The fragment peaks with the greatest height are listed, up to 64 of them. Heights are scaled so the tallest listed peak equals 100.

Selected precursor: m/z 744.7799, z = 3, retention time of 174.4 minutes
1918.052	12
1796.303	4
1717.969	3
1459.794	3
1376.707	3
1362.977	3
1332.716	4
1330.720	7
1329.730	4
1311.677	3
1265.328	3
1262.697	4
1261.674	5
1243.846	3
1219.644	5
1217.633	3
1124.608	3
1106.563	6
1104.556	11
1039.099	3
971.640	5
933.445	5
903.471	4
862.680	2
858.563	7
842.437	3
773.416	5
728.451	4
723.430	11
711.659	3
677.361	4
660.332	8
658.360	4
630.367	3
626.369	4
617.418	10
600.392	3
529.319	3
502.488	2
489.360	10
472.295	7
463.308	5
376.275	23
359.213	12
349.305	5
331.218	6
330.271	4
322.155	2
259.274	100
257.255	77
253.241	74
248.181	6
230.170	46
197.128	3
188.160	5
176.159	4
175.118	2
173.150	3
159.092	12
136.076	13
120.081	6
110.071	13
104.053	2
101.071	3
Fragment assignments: 376.28 [y(1) +K(tmt)], 489.36 [y(2) +L], 617.42 [y(3) +Q], 858.56 [y(5) +IQ], 971.64 [y(6) +L], 359.21 [b(1) +(tmt)-E], 472.30 [b(2) +I], 529.32 [b(3) +G], 658.36 [b(4) +E], 1261.67 [b(7) +MK(tmt)D], 600.39 [y(3)-NH3], 728.45 [y(4)-NH3], 331.22 [a(1)], 630.37 [a(4)], 101.07 [imm(Q)], 104.05 [imm(M)], 230.17 [whole tag]
Proposed peptide: (tmt)-EIGEMK(tmt)DLIQQLK(tmt)
Match confidence: 99%
Modifications: a TMT 6/10/11-plex tag on the N-terminus, a TMT 6/10/11-plex tag on K6 and a TMT 6/10/11-plex tag on K13; Calculated monoisotopic mass: 2231.3168 Da; Bond coverage: 9 of 12; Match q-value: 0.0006; Species: Mytilus galloprovincialis; Observed mass: 2231.318 Da; Order not fixed by the main ion series: M5-D7, I9-Q10

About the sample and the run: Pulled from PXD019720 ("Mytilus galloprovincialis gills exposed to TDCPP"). The biological material was derived from Mytilus galloprovincialis. Conditions of this sample: run type: fraction series; material: gills; mixed conditions: control, solvent control (acetone) and TDCPP 10 µg/L at 7 and 28 days; extract: high pH reversed-phase peptide fraction; fraction: fraction 7. Protease used: trypsin. Data acquired on LTQ Orbitrap Elite.